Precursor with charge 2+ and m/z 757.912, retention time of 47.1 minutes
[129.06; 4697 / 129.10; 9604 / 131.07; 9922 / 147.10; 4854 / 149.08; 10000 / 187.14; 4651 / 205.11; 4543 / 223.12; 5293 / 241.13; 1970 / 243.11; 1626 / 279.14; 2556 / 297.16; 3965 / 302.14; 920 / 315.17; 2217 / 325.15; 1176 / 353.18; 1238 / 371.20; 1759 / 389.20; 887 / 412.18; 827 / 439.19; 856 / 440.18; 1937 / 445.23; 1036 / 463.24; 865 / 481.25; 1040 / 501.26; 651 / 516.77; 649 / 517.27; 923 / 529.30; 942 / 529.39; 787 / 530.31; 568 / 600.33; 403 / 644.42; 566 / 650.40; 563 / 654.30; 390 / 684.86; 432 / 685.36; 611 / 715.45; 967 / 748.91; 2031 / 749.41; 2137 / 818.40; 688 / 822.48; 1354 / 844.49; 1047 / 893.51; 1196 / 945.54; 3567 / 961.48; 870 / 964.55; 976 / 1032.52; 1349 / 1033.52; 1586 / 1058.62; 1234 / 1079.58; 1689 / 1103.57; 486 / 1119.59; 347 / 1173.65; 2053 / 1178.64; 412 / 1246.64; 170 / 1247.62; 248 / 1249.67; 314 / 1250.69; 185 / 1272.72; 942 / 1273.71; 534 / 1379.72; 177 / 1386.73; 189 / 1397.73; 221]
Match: QNVDITEADIIRK
Chance of being right: 0.99
Alternatives: none found
Modified residues: none
Chemical formula: C64H111N19O23
Calculated mass: 1513.8100 Da
Bonds covered: 9 of 12
Protein: PRE-binding protein (PF3D7_1011800, Q8IJS7)
Taxon: Plasmodium falciparum
Fragment matches:
[129.06; 4697 <unknown> / 129.10; 9604 <y(1)-H2O> / 131.07; 9922 <unknown> / 147.10; 4854 <unknown> / 149.08; 10000 <unknown> / 187.14; 4651 <unknown> / 205.11; 4543 <unknown> / 223.12; 5293 <unknown> / 241.13; 1970 <unknown> / 243.11; 1626 <b(2)> / 279.14; 2556 <unknown> / 297.16; 3965 <unknown> / 302.14; 920 <unknown> / 315.17; 2217 <unknown> / 325.15; 1176 <b(3)-NH3> / 353.18; 1238 <unknown> / 371.20; 1759 <unknown> / 389.20; 887 <unknown> / 412.18; 827 <unknown> / 439.19; 856 <b(4)-H2O> / 440.18; 1937 <b(4)-NH3> / 445.23; 1036 <unknown> / 463.24; 865 <unknown> / 481.25; 1040 <unknown> / 501.26; 651 <unknown> / 516.77; 649 <unknown> / 517.27; 923 <unknown> / 529.30; 942 <unknown> / 529.39; 787 <y(4)> / 530.31; 568 <unknown> / 600.33; 403 <unknown> / 644.42; 566 <y(5)> / 650.40; 563 <unknown> / 654.30; 390 <b(6)-NH3> / 684.86; 432 <b(12)++> / 685.36; 611 <y(12)-NH3++> / 715.45; 967 <y(6)> / 748.91; 2031 <parent-H2O++> / 749.41; 2137 <parent-NH3++> / 818.40; 688 <unknown> / 822.48; 1354 <unknown> / 844.49; 1047 <y(7)> / 893.51; 1196 <unknown> / 945.54; 3567 <y(8)> / 961.48; 870 <unknown> / 964.55; 976 <unknown> / 1032.52; 1349 <unknown> / 1033.52; 1586 <unknown> / 1058.62; 1234 <y(9)> / 1079.58; 1689 <unknown> / 1103.57; 486 <unknown> / 1119.59; 347 <unknown> / 1173.65; 2053 <y(10)> / 1178.64; 412 <unknown> / 1246.64; 170 <unknown> / 1247.62; 248 <unknown> / 1249.67; 314 <unknown> / 1250.69; 185 <unknown> / 1272.72; 942 <y(11)> / 1273.71; 534 <unknown> / 1379.72; 177 <unknown> / 1386.73; 189 <unknown> / 1397.73; 221 <unknown>]

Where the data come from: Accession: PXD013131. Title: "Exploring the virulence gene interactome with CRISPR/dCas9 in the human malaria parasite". The sample was prepared from Plasmodium falciparum 3D7. Formaldehyde cross-linked ring-stage parasites, nuclear chromatin sonicated, anti-HA immunoprecipitation of dCas9-3HA, on-bead trypsin/LysC digestion, C18 StageTip desalting; nanoLC-MS/MS data-dependent label-free on Q Exactive HF-X. The protease used was trypsin. Acquired on Q Exactive HF-X with HCD.